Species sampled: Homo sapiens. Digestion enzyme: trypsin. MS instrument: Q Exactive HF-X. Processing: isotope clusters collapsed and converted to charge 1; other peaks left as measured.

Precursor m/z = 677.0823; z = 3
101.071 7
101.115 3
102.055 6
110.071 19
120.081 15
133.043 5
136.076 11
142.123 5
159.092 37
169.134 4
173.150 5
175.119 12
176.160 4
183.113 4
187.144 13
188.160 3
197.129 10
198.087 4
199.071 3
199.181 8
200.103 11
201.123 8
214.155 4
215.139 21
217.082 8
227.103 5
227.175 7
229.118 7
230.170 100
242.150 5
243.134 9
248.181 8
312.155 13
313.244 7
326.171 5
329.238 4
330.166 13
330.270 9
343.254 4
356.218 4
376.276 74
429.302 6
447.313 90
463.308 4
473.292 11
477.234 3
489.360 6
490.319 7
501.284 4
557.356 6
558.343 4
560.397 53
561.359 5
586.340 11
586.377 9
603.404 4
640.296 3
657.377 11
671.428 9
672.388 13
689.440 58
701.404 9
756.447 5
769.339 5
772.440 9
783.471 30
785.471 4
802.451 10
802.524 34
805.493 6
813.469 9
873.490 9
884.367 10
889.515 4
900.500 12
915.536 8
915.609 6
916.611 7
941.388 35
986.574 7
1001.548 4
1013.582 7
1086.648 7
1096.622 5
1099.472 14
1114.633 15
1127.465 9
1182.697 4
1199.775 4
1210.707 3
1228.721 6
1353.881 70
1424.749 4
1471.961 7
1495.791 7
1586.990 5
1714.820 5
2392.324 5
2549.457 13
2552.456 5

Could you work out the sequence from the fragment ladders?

For precursor m/z 677.0823 and charge 3+: neutral mass 2028.225 Da.

y series | from C-terminus | start H2O + H+ (19.018):
y1 376.276: +357.258 = K(+229.16)
y2 447.313: +71.037 = A
y3 560.397: +113.084 = L/I
y4 689.440: +129.043 = E
y5 802.524: +113.084 = L/I
y6 915.609: +113.085 = L/I
y(n) 1471.961: +556.352 = residues not identified by this step
y(n) 1586.990: +115.029 = D
End of the y ladder to MH+: 442.24 = residues not identified by this step

From a start of one proton (1.007), the b ions read from the N-terminal end:
b2 215.139: +214.132 = possibly L/I + T
b3 330.166: +115.027 = D
b(n) 915.536: +585.370 = residues not identified by this step
b(n) 986.574: +71.038 = A
b(n) 1114.633: +128.059 = Q

Across the two ladders, b 330.166 to the complement of y 1586.990: 113.08 = L/I
Across the two ladders, b 915.536 to the complement of y 1471.961: 357.26 = K(+229.16)

That gives (214.132 Da)DLDK(+229.16)AQLLELAK(+229.16); these steps do not settle the rest. L stands for leucine or isoleucine, which have the same mass.

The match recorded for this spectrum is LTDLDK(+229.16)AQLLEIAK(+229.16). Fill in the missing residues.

214.132: LT, 214.132 by calculation
Total: 2028.224 Da calculated, 2028.225 Da from the precursor.

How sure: 99%
Ions assigned: immonium Q at 101.071, immonium E at 102.055, a2 at 187.144, b2-H2O at 197.129, b2 at 215.139, cleaved tag at 230.170, b3-H2O at 312.155, b3 at 330.166, int(LLE) at 356.218, y1 at 376.276, y2-H2O at 429.302, y2 at 447.313, y3 at 560.397, int(LDK(+229.16)) at 586.377, y4-H2O at 671.428, int(DK(+229.16)AQ) at 672.388, y4 at 689.440, int(DLDK(+229.16)) at 701.404, y5 at 802.524, b6 at 915.536, y6 at 915.609, y6 13C at 916.611, b7 at 986.574, b8-H2O at 1096.622, b8 at 1114.633, y9 at 1471.961, y10 at 1586.990